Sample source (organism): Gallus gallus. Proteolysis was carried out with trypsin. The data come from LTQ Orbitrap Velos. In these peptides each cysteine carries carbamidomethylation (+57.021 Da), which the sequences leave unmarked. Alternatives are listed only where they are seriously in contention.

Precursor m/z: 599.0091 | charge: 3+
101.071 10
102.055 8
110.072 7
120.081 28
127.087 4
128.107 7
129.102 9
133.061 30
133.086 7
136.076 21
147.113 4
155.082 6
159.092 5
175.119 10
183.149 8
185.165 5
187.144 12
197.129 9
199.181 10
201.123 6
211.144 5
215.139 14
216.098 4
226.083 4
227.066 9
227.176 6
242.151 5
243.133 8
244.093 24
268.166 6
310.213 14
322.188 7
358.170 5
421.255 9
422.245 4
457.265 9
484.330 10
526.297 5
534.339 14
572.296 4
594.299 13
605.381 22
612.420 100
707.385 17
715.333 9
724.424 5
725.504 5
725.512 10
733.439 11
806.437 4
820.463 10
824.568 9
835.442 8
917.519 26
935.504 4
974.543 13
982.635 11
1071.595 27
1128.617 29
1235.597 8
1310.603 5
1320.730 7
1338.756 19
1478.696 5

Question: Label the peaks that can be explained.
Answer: 101.071 (immonium Q) | 102.055 (immonium E) | 120.081 (immonium F) | 175.119 (y1) | 187.144 (a2) | 197.129 (b2-H2O) | 215.139 (b2) | 268.166 (int. PLG) | 310.213 (b3-H2O) | 322.188 (y2) | 421.255 (y3) | 457.265 (b4) | 534.339 (y4) | 605.381 (y5) | 724.424 (b7) | 733.439 (y6) | 820.463 (y7) | 917.519 (y8) | 974.543 (y9) | 1071.595 (y10) | 1128.617 (y11) | 1338.756 (y13)

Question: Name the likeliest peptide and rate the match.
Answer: LTLEPLGPGPSQALVFR (prob. 0.99)

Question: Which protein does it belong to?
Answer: Nei like DNA glycosylase 1 (NEIL1, A0A8V0ZC51), residues 88 to 104.

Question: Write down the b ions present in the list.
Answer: b2, b4 and b7.

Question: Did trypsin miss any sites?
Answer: No missed cleavages.

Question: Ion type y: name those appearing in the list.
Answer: y1, y2, y3, y4, y5, y6, y7, y8, y9, y10, y11 and y13.